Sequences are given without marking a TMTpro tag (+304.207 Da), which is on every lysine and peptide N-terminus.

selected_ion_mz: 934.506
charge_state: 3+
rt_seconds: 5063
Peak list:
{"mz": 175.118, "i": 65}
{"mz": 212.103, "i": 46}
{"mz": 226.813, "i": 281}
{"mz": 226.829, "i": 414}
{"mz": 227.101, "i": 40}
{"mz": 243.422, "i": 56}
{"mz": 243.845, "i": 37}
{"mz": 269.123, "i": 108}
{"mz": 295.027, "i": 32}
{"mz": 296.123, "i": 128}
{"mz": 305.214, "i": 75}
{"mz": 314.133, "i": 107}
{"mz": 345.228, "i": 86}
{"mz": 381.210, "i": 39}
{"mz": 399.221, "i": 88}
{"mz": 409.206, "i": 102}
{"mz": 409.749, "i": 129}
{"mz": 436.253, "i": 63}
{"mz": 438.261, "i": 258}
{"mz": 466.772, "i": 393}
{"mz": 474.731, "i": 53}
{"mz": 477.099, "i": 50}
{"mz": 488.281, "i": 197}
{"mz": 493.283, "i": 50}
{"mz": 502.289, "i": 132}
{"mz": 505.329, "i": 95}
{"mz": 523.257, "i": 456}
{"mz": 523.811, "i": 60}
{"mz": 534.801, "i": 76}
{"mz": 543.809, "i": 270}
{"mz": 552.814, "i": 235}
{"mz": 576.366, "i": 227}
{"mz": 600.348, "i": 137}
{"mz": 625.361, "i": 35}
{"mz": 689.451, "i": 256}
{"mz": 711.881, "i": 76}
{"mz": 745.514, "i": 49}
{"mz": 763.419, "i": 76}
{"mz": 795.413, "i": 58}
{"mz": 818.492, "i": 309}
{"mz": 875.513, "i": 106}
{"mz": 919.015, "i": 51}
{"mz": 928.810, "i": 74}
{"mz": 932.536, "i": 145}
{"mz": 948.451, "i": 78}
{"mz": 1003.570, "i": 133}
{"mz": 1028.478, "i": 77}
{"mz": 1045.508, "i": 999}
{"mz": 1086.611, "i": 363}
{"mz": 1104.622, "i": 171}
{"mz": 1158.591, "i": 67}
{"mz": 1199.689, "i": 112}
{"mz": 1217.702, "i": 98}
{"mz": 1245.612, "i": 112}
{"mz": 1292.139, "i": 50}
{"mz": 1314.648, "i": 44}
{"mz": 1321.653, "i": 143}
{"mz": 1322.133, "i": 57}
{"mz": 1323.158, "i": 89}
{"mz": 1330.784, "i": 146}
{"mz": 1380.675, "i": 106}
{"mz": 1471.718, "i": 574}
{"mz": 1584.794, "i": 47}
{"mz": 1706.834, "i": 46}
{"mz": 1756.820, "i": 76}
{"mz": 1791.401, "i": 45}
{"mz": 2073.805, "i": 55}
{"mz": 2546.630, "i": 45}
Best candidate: TVALEGGATILPESLPPM(ox)VNTASGR (prob. 85%); or none of these (prob. 15%)
Chemical formula: C115[13C]7H206N30[15N]2O40S
Cleavages seen: 15 of 24
Labelled peaks: {"y_1": 175.118, "y_9": 948.451, "y_9 2+": 474.731, "y_10": 1045.508, "y_10 2+": 523.257, "y_11": 1158.591, "y_12": 1245.612, "y_14": 1471.718, "y_15": 1584.794, "b_2": 505.329, "b_3": 576.366, "b_4": 689.451, "b_5": 818.492, "b_6": 875.513, "b_7": 932.536, "b_8": 1003.570, "b_9": 1104.622, "b_10": 1217.702, "b_11": 1330.784, "y_10-NH3": 1028.478, "b_9-H2O": 1086.611, "b_10-H2O": 1199.689, "int. PE": 227.101, "int. PES-H2O": 296.123, "int. PES": 314.133, "cleaved tag": 305.214}

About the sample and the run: enzyme=trypsin. Spectra were acquired on Orbitrap Fusion Lumos.